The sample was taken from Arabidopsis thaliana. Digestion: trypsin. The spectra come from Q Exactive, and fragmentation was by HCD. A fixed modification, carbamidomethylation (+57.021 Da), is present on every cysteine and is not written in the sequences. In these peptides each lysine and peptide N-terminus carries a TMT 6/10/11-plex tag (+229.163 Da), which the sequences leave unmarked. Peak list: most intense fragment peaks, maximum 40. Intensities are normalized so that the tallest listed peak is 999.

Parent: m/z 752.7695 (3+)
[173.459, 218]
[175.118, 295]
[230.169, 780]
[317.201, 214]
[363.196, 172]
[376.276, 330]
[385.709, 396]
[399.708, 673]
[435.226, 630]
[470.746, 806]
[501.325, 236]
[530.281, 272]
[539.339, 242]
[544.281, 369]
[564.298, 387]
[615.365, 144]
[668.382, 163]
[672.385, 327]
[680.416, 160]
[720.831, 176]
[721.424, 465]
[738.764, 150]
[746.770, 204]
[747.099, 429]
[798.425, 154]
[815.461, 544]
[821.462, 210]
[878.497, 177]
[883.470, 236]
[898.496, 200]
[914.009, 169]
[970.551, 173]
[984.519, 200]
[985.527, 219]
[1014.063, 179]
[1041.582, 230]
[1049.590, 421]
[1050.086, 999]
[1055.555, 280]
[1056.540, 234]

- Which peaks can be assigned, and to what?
  y1 175.12, y3 363.20, y7 815.46, y13++ 821.46, y14++ 878.50, y15++ 914.01, y16++ 970.55, b1 317.20, b3 501.33, b4 615.37, b5 672.39, b10++ 721.42, b16++ 1041.58, y7-NH3 798.43, p-H2O+++ 746.77, p-NH3+++ 747.10, intact tag 230.17

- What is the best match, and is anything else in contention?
  SLANGPEVSKPLLETSR
Probability correct: 99%

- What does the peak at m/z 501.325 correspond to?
  Identity of m/z 501.325: b3 - the first 3 residues (SLA), charge 1+.

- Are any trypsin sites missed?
  No missed cleavages.